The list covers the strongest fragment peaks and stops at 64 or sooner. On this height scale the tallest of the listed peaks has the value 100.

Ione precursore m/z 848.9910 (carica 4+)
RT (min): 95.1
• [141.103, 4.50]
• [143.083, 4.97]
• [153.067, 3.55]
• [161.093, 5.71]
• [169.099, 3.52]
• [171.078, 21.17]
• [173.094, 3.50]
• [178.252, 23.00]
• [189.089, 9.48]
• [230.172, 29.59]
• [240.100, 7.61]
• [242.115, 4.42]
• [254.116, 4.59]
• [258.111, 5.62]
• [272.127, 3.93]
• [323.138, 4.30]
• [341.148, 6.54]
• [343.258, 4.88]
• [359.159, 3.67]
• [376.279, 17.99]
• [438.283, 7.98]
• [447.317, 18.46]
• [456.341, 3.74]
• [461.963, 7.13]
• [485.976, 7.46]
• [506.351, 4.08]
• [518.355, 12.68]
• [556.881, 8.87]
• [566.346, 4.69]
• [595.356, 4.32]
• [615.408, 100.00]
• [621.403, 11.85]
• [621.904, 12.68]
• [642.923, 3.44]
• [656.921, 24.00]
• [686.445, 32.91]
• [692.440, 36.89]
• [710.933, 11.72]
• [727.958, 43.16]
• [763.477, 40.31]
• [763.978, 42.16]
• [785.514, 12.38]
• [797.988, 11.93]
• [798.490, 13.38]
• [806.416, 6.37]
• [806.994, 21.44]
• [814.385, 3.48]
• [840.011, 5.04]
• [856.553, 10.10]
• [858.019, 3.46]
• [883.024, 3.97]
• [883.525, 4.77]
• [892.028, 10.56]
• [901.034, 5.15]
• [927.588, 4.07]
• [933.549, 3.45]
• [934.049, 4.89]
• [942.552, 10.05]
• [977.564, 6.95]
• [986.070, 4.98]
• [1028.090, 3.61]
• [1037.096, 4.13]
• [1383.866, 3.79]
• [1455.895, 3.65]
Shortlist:
1. [+229.1629]-ILVK[+229.1629]AEEAAAASTSTSTSTSTAAVAPAAK[+229.1629]	firm
Modifications: a TMT 6/10/11-plex tag on the N-terminus, a TMT 6/10/11-plex tag on K4 and a TMT 6/10/11-plex tag on K29
Elemental formula: C138[13C]12H257N34[15N]3O50
Calculated mass: 3391.9019 Da
Matched intensity: 79%
Backbone bonds with an ion: 18 of 28
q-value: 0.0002
From protein: Peptidoglycan-binding LysM (Dhaf_2242, B8FSR2)
Precursor neutral mass: 3391.935 Da
Peaks accounted for: 376.279 = y1, 447.317 = y2, 518.355 = y3, 615.408 = y4, 686.445 = y5, 785.514 = y6, 856.553 = y7, 927.588 = y8, 343.258 = b1, 456.341 = b2, 556.881 = b6++, 621.403 = b7++, 656.921 = b8++, 1383.866 = b9, 692.440 = b9++, 727.958 = b10++, 763.477 = b11++, 806.994 = b12++, 901.034 = b14++, 797.988 = b12-H2O++, 892.028 = b14-H2O++, 942.552 = b15-H2O++, 986.070 = b16-H2O++, 141.103 = internal-AP-CO, 143.083 = internal-AA, 161.093 = internal-ST-CO, 169.099 = internal-AP, 171.078 = internal-ST-H2O, 173.094 = internal-TA, 189.089 = internal-ST, 254.116 = internal-EAA-H2O, 272.127 = internal-EAA, 230.172 = whole tag, 621.904 = b7++ isotope, 763.978 = b11++ isotope, 798.490 = b12-H2O++ isotope

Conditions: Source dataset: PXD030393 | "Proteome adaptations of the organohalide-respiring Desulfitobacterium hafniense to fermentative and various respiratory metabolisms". Sample: Desulfitobacterium hafniense DCB-2. Sample conditions: strain: DCB-2; material: cells; extract: OFF-Gel peptide fraction; fraction: 07. Digestion was done with trypsin. These are HCD spectra acquired on Orbitrap Fusion Lumos.